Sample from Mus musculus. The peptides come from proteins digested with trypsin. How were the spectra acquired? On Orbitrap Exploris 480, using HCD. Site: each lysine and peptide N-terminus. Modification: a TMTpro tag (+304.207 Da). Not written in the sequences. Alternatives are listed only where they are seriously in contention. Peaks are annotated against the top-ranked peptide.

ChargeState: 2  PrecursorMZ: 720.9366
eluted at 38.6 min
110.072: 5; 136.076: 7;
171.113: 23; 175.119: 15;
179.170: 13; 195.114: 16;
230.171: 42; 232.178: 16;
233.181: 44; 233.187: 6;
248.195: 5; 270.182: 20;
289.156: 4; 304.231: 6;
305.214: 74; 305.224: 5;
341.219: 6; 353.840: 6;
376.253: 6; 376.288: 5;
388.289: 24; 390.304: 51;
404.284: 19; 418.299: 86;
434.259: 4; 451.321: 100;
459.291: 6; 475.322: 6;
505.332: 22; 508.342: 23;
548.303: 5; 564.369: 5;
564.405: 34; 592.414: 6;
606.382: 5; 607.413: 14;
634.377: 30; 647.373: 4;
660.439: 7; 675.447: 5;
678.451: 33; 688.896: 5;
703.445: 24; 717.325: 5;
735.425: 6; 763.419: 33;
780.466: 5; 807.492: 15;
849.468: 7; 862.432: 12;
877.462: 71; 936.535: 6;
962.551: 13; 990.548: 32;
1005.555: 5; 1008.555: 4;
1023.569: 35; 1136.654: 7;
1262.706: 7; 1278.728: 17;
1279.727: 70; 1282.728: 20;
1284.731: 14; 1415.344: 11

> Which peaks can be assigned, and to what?
305.214 (tag ion); 390.304 (a1); 418.299 (b1); 451.321 (y1); 505.332 (b2); 564.405 (y2); 606.382 (a3); 634.377 (b3); 660.439 (y3-H2O); 678.451 (y3); 735.425 (a4); 763.419 (b4); 807.492 (y4); 849.468 (a5); 877.462 (b5); 936.535 (y5); 962.551 (a6); 990.548 (b6); 1005.555 (y6-H2O); 1023.569 (y6)

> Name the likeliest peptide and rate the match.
{"ISEENIK": "fairly confident"}

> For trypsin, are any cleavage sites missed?
No missed cleavages.

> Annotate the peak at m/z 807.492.
The ion observed at m/z 807.492 is y4. It represents the last 4 residues (ENIK), charge 1+.

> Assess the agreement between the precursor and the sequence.
Theoretical m/z 720.9313; mass error +7.3 ppm.

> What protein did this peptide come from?
AP-2 complex subunit mu (Ap2m1, P84091), residues 96 to 102 (not unique: other genes encoding it, 1).